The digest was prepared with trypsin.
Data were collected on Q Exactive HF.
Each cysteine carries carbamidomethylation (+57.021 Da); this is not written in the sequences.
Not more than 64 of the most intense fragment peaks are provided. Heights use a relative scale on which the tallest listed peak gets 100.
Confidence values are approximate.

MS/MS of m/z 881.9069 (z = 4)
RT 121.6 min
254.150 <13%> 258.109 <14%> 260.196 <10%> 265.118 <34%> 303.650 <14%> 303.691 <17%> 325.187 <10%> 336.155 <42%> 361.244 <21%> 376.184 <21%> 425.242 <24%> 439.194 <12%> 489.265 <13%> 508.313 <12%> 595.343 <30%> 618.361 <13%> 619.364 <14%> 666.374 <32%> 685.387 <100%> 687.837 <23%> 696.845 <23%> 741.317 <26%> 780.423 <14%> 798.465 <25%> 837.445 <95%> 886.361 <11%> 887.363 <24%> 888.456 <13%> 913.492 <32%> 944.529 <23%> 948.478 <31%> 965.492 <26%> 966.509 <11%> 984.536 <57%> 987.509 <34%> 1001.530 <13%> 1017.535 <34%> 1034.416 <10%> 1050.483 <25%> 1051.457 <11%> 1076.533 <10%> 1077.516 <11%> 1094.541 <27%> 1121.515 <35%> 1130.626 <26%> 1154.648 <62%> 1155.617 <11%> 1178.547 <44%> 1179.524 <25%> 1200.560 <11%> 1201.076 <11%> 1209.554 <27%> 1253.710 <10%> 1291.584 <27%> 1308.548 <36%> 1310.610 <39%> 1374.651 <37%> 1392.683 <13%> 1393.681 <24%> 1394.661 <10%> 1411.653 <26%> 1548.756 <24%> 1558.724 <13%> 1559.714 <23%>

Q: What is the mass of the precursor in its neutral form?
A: First m/z − 1.00728, then × 4: 3523.598 Da.

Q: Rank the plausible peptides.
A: TYAYNQYFQELASQSTAFTTDEQGNASFTIK, probability 0.99

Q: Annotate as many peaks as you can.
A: {"260.196": "y2", "361.244": "y3", "508.313": "y4", "595.343": "y5", "666.374": "y6", "780.423": "y7", "837.445": "y8", "965.492": "y9", "1094.541": "y10", "1209.554": "y11", "1310.610": "y12", "1411.653": "y13", "1558.724": "y14", "265.118": "b2", "336.155": "b3", "741.317": "b6", "1051.457": "b8", "1179.524": "b9", "1308.548": "b10", "325.187": "y6-NH3²⁺", "948.478": "y9-NH3", "1076.533": "y10-H2O", "1077.516": "y10-NH3", "1393.681": "y13-H2O", "1394.661": "y13-NH3", "886.361": "b7-H2O", "887.363": "b7-NH3", "1034.416": "b8-NH3", "258.109": "int. QE", "439.194": "int. QYF", "1559.714": "y14 13C"}
Another precursor seems to contribute: DLGYYHSTLAGLTVGIADIPVIDNK/3 at m/z 882.47, with y3 376.184, y4 489.265, y6 685.387, y7 798.465, y8 913.492, y9 984.536, b9 1050.483, b10 1121.515, b11 1178.547, y12 1253.710, b13 1392.683, b15 1548.756